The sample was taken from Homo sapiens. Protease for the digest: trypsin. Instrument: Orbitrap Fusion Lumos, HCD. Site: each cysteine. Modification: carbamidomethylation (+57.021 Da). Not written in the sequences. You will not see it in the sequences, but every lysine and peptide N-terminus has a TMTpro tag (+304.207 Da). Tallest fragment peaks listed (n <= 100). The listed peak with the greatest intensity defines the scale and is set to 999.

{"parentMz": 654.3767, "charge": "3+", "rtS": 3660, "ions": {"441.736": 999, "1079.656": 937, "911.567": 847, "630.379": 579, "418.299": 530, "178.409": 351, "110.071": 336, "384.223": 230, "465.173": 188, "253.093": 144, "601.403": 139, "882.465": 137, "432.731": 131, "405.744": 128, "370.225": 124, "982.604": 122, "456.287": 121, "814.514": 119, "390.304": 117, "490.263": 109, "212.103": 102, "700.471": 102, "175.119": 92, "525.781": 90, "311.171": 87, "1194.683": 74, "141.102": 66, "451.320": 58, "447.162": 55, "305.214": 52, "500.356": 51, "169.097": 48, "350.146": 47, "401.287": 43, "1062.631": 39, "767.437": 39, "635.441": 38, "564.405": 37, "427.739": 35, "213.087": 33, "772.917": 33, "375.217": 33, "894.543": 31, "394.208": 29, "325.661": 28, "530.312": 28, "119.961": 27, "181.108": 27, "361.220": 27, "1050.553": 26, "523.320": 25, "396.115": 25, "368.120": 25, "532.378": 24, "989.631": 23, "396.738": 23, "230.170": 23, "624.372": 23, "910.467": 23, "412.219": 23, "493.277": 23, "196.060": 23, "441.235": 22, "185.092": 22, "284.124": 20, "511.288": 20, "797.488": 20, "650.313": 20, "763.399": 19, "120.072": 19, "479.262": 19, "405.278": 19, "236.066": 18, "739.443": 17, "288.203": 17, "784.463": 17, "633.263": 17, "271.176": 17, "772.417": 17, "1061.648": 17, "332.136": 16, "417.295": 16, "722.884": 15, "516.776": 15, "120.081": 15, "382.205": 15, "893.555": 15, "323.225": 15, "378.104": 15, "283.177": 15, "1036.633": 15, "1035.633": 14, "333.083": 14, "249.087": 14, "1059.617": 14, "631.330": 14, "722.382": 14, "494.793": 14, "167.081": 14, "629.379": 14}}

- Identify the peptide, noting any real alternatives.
  * IPDHDPAPNVTVLLR, almost certain, 99%

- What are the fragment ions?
  m/z 175.12: y1
m/z 288.20: y2
m/z 401.29: y3
m/z 500.36: y4
m/z 601.40: y5
m/z 700.47: y6
m/z 814.51: y7
m/z 911.57: y8
m/z 456.29: y8^2
m/z 982.60: y9
m/z 1079.66: y10
m/z 1194.68: y11
m/z 772.42: y14^2
m/z 418.30: b1
m/z 630.38: b3
m/z 767.44: b4
m/z 384.22: b4^2
m/z 882.47: b5
m/z 441.74: b5^2
m/z 490.26: b6^2
m/z 1050.55: b7
m/z 525.78: b7^2
m/z 631.33: b9^2
m/z 271.18: y2-17
m/z 797.49: y7-17
m/z 893.56: y8-18
m/z 894.54: y8-17
m/z 1061.65: y10-18
m/z 1062.63: y10-17
m/z 375.22: b4-18^2
m/z 432.73: b5-18^2
m/z 516.78: b7-18^2
m/z 722.38: b11-18^2
m/z 390.30: a1
m/z 739.44: a4
m/z 141.10: internal PA-28
m/z 169.10: internal PA
m/z 185.09: internal PD-28
m/z 212.10: internal PN
m/z 213.09: internal PD
m/z 253.09: internal DH
m/z 284.12: internal DPA
m/z 311.17: internal PNV
m/z 350.15: internal PDH
m/z 368.12: internal DHD
m/z 412.22: internal PNVT
m/z 465.17: internal PDHD
m/z 479.26: internal PAPNV
m/z 511.29: internal PNVTV
m/z 624.37: internal PNVTVL
m/z 633.26: internal PDHDPA
m/z 110.07: imm(H)
m/z 305.21: whole tag
m/z 722.88: b11-18^2 13C

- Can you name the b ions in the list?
  b1, b3, b4, b5, b6, b7 and b9.

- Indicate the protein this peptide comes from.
  Ribosome-binding protein 1 (RRBP1, Q9P2E9), residues 83 to 97.

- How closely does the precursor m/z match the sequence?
  Calc. m/z 654.3762, error +0.8 ppm.